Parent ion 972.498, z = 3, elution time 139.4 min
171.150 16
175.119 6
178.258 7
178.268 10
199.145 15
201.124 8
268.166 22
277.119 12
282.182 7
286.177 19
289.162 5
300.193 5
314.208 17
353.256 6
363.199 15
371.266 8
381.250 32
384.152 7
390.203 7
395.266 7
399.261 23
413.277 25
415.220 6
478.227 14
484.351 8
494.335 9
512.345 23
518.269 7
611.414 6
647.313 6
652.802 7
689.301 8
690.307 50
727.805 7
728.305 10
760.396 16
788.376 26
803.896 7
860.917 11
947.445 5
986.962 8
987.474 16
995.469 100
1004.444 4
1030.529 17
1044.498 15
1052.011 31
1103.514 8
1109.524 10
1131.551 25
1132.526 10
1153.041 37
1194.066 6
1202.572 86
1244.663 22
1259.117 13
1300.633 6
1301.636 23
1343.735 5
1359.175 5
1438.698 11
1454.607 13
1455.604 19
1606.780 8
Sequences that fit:
  VVSLIVSDIPGDNPAHVASGPTVPDDSTR (0.99)
Intensity explained: 72%
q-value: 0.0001
From protein: Hydroxypyruvate reductase protein (ttuD, Q2K997)
Position in protein: 178-206
Species: Rhizobium etli
Annotated peaks:
m/z 171.150: a2
m/z 175.119: y1
m/z 199.145: b2
m/z 201.124: internal SL
m/z 268.166: b3-18
m/z 282.182: internal VSL-18
m/z 286.177: b3
m/z 300.193: internal VSL
m/z 314.208: internal SLI
m/z 363.199: y3
m/z 371.266: a4
m/z 381.250: b4-18
m/z 384.152: internal PGDN
m/z 399.261: b4
m/z 413.277: internal VSLI
m/z 415.220: internal IVSD
m/z 478.227: y4
m/z 484.351: a5
m/z 494.335: b5-18
m/z 512.345: b5
m/z 611.414: b6
m/z 690.307: y6
m/z 803.896: y16^2
m/z 860.917: y17^2
m/z 986.962: y20-17^2
m/z 987.474: y9
m/z 995.469: y20^2
m/z 1044.498: y10
m/z 1052.011: y21^2
m/z 1109.524: y22^2
m/z 1153.041: y23^2
m/z 1194.066: y24-17^2
m/z 1202.572: y12
m/z 1259.117: y25^2
m/z 1301.636: y13
m/z 1359.175: y27^2
m/z 1438.698: y14
m/z 1606.780: y16

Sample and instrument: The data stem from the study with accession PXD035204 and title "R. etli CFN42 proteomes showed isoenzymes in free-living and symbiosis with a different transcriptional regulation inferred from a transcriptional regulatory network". The sample was sourced from Rhizobium etli CFN 42. The sample: strain: CFN42; material: free-living cells; setting: free-living culture; time: 6 h growth; medium: minimal medium with ammonium chloride and succinate. The proteins were cleaved with trypsin. The measurements used LTQ as the mass spectrometer and HCD for fragmentation.